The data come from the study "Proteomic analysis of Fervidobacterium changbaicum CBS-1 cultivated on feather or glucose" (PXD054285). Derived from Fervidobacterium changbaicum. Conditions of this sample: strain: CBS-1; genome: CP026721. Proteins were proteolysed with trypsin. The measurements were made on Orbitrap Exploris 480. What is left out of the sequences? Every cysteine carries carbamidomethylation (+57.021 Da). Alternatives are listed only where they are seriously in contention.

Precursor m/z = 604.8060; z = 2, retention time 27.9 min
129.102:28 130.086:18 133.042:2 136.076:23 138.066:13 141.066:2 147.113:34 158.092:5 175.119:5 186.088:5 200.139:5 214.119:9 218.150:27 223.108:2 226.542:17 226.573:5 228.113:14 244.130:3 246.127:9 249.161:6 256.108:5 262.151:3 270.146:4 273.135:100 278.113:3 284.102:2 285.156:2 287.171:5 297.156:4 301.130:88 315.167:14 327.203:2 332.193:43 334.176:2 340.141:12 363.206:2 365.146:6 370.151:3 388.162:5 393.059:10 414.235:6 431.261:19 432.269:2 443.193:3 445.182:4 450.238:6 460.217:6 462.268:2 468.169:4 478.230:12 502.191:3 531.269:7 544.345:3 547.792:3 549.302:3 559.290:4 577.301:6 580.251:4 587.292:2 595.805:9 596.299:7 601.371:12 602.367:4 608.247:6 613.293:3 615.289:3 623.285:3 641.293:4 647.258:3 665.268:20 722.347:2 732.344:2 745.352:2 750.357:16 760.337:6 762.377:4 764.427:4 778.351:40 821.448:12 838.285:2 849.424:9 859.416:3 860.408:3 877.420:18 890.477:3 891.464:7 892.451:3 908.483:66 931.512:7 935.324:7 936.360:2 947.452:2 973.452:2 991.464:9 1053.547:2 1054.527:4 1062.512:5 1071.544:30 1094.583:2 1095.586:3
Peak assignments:
  273.14 a2
  301.13 b2
  908.48 y9
  332.19 y3
  778.35 b7
  147.11 y1
  1071.54 y10
  129.10 y1-H2O
  218.15 y2
  136.08 immonium Y
  665.27 b6
  431.26 y4
  877.42 b8
  130.09 y1-NH3
  750.36 a7
  315.17 y3-NH3
  601.37 y6
  821.45 y8
  849.42 a8
  991.46 b9
  214.12 internal-VN
  595.81 prec-H2O²⁺
  891.46 y9-NH3
  596.30 prec-NH3²⁺
  760.34 b7-H2O
  608.25 b5
  365.15 internal-SGYG
  414.24 y4-NH3
  158.09 internal-NA-CO
  186.09 internal-NA
  200.14 y2-H2O
  388.16 b3
  445.18 b4
  580.25 a5
  1054.53 y10-NH3
  764.43 y7
  890.48 y9-H2O
  544.35 y5
  859.42 b8-H2O
  278.11 internal-GYG
  647.26 b6-H2O
  370.15 b3-H2O
  285.16 internal-VNA
  334.18 internal-YGL
  973.45 b9-H2O
  327.20 internal-LVN
Candidate peptides:
- HYSGYGLVNAK, probability 99%
Modified residues: none
Elemental formula: C55H81N15O16
Monoisotopic mass: 1207.5986 Da
Precursor error: -0.9 ppm
Intensity explained: 75%
Bond coverage: 10 of 10
Protein match: Peptidase S8 (CBS1_04240, A0ABX5QRB4)
Protein's organism: Fervidobacterium changbaicum
Neutral mass: 1207.597 Da
Termini: one end was not made by the enzyme
Residues whose order the peaks leave open: none